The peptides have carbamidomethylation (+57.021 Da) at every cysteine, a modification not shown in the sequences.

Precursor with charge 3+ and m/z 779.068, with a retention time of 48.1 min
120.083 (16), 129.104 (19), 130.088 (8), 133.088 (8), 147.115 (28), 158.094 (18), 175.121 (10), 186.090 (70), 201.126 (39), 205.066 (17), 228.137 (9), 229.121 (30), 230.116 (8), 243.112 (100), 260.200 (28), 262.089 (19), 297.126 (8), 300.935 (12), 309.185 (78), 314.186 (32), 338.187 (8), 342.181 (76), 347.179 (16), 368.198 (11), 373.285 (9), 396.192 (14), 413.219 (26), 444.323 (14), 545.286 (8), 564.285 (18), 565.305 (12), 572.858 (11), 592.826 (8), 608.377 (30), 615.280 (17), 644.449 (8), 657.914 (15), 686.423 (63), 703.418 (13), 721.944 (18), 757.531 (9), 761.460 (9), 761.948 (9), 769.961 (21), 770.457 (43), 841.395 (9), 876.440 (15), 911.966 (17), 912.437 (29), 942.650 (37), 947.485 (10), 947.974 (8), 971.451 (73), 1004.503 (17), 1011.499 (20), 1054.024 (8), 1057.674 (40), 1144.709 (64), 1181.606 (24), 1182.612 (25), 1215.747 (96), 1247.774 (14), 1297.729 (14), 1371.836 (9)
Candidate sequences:
1. DIVNAASEEANNYQIGIETKR, high
Mods: none
Molecular formula: C98H159N29O37
Matched intensity: 11%
Backbone bonds with an ion: 7 of 20
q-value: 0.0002
Protein: Uncharacterized protein (RAK27_03275, A0AAW9JSW1)
Position in protein: 200-220
Species: Carnobacterium maltaromaticum
Order taken from the database: D1-I2, S7-I15, G16-K20
Identified fragments:
ion	m/z
a2	201.126
b2	229.121
y1-NH3	158.094
y16++	911.966
y18++	1004.503
y15++	876.440
y6	703.418
y17++	947.485
y1	175.121
Apparently also in the isolation window: M(ox)GGIGLVANYPEYR/2 at m/z 778.40, with b2 205.066, b3 262.089, y2 338.187, y4 564.285, y6 841.395, y7 912.437, y8 1011.499, y10 1181.606

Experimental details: Experimental condition: material: bacterial cells; medium: meat simulation medium; time: exponential growth phase. Digestion protease: trypsin. Spectra were acquired by HCD fragmentation; the instrument was Q Exactive HF-X.